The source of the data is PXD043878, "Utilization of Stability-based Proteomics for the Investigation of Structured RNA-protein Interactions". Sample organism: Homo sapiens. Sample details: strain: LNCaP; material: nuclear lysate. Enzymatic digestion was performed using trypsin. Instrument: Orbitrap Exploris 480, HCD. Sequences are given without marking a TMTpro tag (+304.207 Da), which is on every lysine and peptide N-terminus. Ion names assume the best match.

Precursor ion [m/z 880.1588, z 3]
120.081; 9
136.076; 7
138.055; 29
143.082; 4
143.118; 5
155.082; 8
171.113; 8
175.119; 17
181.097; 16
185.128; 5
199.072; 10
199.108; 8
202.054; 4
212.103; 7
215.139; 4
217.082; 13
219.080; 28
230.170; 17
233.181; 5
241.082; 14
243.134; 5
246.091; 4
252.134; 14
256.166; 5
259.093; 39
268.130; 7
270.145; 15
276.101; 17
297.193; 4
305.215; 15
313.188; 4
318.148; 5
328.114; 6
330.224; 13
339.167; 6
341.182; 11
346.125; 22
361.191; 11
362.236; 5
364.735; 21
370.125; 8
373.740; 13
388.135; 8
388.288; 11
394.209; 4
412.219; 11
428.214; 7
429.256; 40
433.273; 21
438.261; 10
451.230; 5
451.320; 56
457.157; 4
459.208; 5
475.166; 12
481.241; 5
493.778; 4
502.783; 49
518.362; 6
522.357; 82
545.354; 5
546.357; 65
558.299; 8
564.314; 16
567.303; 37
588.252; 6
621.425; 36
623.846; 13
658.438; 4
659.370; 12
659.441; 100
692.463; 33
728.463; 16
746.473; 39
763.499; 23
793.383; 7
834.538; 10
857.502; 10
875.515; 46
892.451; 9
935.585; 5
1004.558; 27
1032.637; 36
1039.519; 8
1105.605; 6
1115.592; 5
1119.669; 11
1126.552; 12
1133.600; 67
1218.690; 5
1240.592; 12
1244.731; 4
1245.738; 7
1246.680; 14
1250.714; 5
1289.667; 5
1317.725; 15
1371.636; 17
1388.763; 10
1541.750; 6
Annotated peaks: y1+ +K = 451.320; y2+ +A = 522.357; y3+ +V = 621.425; y4+ +A = 692.463; y5+ +A = 763.499; y6+ +A = 834.538; y7+ +T = 935.585; y8+ +P = 1032.637; y9+ +S = 1119.669; y10+ +M = 1250.714; b1+ +G = 362.236; b2+ +A = 433.273; b3+ +I = 546.357; b4+ +L = 659.441; b5+ +S = 746.473; b6+ +E = 875.515; b7+ +E = 1004.558; b8+ +E = 1133.600; b9+ +L = 1246.680; b10+ +A = 1317.725; b11+ +A = 1388.763; y5-NH3++ = 373.740; b5-H2O+ = 728.463; b6-H2O+ = 857.502; b8-H2O+ = 1115.592; a3+ = 518.362; a8+ = 1105.605; a9+ = 1218.690; internal AA = 143.082; internal AV-CO = 143.118; internal AV = 171.113; internal PT-H2O = 181.097; internal AI = 185.128; internal SE-H2O = 199.072; internal PT = 199.108; internal EL-CO = 215.139; internal SE = 217.082; internal MS = 219.080; internal EE-H2O = 241.082; internal EL = 243.134; internal PTA-H2O = 252.134; internal LAA = 256.166; internal EE = 259.093; internal PTA = 270.145; internal AAAV = 313.188; internal SEE-H2O = 328.114; internal PTAA = 341.182; internal SEE = 346.125; internal EEE-H2O = 370.125; internal EEE = 388.135; internal PTAAA = 412.219; internal LSEE = 459.208; internal SEEE = 475.166; whole tag = 305.215
Call: GAILSEEELAAMSPTAAAVAK
Confidence in the match: 99%
Molecular formula: C103[13C]14H198N24[15N]4O37S | Error: +0.0 ppm | Share of listed intensity explained: 67% | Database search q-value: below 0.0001 | Protein match: Nucleoprotein TPR (TPR, P12270) | Position in protein: 367-387 | Stretches of unproven order: none